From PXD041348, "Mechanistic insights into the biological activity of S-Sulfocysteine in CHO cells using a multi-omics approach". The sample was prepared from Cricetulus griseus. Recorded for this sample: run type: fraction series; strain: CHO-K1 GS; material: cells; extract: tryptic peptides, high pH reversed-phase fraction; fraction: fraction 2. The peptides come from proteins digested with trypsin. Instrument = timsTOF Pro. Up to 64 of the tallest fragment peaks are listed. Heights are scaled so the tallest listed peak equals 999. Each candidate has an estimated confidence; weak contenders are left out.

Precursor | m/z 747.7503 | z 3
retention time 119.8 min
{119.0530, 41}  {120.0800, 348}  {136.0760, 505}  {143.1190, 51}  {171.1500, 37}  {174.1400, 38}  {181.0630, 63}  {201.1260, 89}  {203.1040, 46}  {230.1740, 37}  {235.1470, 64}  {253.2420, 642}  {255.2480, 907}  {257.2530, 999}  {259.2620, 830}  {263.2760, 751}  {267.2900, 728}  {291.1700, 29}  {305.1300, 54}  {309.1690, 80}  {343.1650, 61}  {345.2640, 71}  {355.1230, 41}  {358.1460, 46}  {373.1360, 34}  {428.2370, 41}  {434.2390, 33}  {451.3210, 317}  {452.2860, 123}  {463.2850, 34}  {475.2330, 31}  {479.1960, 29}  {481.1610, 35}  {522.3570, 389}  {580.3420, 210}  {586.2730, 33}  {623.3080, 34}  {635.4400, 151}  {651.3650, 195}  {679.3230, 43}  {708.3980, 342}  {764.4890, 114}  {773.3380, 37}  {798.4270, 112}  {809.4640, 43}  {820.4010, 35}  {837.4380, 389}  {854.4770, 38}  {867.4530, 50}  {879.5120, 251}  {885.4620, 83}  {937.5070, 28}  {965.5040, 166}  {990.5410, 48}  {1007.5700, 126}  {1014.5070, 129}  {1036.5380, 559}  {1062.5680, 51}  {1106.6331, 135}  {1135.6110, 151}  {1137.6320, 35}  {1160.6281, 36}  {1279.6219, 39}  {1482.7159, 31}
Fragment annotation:
m/z 451.32: y(1) +K(+304.21)
m/z 522.36: y(2) +A
m/z 635.44: y(3) +L
m/z 764.49: y(4) +E
m/z 879.51: y(5) +D
m/z 1007.57: y(6) +Q
m/z 1106.63: y(7) +V
m/z 452.29: b(1) +(+304.21)-F
m/z 580.34: b(2) +Q
m/z 708.40: b(3) +Q
m/z 837.44: b(4) +E
m/z 965.50: b(5) +Q
m/z 1036.54: b(6) +A
m/z 1135.61: b(7) +V
m/z 990.54: y(6)-NH3
m/z 937.51: a(5)
m/z 355.12: internal QDE-H2O
m/z 373.14: internal QDE
m/z 120.08: imm(F)
Candidates:
- (+304.21)-FQQEQAVVQDELAK(+304.21): 99%
Mods: a TMTpro tag on the N-terminus and a TMTpro tag on K14
Matched intensity: 35%
Cleavages seen: 13 of 13